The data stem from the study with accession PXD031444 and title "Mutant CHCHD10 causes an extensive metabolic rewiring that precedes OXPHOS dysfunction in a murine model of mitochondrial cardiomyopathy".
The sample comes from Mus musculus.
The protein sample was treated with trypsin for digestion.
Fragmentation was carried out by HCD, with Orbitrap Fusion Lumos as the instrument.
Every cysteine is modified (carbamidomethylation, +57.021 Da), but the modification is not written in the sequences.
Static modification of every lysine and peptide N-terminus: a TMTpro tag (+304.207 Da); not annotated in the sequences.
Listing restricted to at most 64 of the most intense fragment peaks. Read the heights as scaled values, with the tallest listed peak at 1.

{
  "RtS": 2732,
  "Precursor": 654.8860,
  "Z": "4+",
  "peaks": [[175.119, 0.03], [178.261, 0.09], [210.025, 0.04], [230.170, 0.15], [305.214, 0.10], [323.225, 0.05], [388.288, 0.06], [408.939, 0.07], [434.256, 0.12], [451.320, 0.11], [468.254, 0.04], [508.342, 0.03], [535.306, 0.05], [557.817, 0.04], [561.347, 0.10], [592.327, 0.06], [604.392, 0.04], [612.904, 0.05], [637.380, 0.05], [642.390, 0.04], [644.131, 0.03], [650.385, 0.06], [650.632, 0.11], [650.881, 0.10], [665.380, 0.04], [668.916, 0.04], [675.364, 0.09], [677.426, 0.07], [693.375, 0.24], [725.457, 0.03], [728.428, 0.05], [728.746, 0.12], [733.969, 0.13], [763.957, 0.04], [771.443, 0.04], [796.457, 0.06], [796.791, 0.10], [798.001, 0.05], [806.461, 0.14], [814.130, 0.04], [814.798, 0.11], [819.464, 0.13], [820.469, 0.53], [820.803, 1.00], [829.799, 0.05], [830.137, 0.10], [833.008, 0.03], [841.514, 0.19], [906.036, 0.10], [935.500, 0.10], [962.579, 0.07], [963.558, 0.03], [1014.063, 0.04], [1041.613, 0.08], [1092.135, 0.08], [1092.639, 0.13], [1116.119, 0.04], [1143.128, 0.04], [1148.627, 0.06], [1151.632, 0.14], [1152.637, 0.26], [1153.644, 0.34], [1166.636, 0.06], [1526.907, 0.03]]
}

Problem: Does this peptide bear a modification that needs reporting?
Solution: Negative.

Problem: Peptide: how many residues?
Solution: 15 amino acid residues.

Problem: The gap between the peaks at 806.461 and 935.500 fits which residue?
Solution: They sit 129.039 apart, and that matches glutamate (E) (residue mass 129.043).

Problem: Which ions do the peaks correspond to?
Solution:
451.320,y1 +K
612.904,y5++
408.939,y5+++
677.426,y6++ +E
733.969,y7++ +L
798.001,y8++ +Q
841.514,y9++ +S
561.347,y9+++
906.036,y10++ +E
962.579,y11++ +L
1041.613,y13++ +GT
1092.135,y14++ +T
728.428,y14+++
434.256,b1 +E
535.306,b2 +T
592.327,b3 +G
693.375,b4 +T
806.461,b5 +L
935.500,b6 +E
604.392,y5-NH3++
668.916,y6-NH3++
725.457,y7-NH3++
833.008,y9-NH3++
675.364,b4-H2O
665.380,a4
650.385,precursor-H2O++++
650.632,precursor-NH3++++
305.214,whole tag
650.881,precursor-NH3++++ M+1
1092.639,y14++ M+1

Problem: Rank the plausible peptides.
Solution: ETGTLESQLEANKRK
Probability: 99%
Competing matches: none

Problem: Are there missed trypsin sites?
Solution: 2 skipped, after K13 and R14.

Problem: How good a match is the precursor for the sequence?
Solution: m/z calculated: 654.8839. Resulting error: +3.2 ppm.